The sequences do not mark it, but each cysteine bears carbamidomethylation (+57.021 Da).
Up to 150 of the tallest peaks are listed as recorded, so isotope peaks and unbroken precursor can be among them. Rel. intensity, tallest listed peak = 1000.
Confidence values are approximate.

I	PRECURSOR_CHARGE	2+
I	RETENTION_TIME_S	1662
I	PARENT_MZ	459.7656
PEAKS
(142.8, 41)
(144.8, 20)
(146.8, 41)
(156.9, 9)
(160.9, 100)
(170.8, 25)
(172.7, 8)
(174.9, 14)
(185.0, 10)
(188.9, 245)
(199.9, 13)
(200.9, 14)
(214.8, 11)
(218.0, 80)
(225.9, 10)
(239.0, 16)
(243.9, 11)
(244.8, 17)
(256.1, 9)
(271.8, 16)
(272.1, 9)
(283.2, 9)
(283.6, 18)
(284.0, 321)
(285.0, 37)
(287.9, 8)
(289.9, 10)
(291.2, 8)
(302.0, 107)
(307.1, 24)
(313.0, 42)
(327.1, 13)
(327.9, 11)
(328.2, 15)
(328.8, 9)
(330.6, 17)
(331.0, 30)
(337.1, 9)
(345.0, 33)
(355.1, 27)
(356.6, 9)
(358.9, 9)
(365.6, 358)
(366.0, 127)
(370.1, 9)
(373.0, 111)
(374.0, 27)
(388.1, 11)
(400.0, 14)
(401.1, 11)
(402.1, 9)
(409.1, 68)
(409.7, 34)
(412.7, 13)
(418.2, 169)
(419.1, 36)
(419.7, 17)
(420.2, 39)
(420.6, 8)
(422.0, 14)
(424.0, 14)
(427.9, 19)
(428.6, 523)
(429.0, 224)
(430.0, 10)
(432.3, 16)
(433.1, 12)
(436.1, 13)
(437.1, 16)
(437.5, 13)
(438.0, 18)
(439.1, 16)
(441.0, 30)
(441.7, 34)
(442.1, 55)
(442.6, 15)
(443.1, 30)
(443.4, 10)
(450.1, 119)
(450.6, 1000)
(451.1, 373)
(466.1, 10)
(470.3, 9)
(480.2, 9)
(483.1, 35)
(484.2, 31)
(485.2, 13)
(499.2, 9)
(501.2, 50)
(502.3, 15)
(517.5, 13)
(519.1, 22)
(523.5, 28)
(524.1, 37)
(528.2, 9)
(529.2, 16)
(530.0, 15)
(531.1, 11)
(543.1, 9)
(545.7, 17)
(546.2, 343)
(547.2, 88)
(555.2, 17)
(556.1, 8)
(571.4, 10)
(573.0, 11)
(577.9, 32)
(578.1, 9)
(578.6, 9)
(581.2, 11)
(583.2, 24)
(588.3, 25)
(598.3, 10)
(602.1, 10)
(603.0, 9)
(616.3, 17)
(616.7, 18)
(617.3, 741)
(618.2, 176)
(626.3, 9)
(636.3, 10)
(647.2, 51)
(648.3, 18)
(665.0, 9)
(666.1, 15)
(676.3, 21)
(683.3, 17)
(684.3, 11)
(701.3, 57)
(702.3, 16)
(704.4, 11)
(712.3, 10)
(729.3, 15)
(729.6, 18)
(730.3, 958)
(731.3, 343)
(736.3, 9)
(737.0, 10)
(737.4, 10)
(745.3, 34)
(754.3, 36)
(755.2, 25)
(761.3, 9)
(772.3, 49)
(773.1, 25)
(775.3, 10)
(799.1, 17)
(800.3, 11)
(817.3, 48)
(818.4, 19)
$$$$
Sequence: TSLAQSIAK (high, 99%)
Molecular formula: C39H71N11O14 | Backbone bonds with an ion: 8 of 8 | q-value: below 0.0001 | Precursor neutral mass: 917.517 Da
Peak assignments: a2 = 160.9; b2 = 188.9; y2 = 218.0; b3-H2O = 284.0; b3 = 302.0; b4-H2O = 355.1; y7++ = 365.6; b4 = 373.0; b4 isotope = 374.0; y4 = 418.2; y4 isotope = 419.1; parent-H2O++ = 450.6; b5-H2O = 483.1; b5 = 501.2; b5 isotope = 502.3; y5 = 546.2; y5 isotope = 547.2; b6 = 588.3; y6 = 617.3; y6 isotope = 618.2; b7 = 701.3; b7 isotope = 702.3; y7 = 730.3; y7 isotope = 731.3; b8-H2O = 754.3; b8 = 772.3; b8 isotope = 773.1; y8 = 817.3; y8 isotope = 818.4

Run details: Taxonomy: Rhizobium cf. leguminosarum. The sample: material: whole cell lysate; treatment: sulfoquinovose. The proteins underwent trypsin digestion. Instrument: LTQ Orbitrap Elite; fragmentation: CID. Low-resolution MS/MS; allow 0.5 m/z on fragment masses.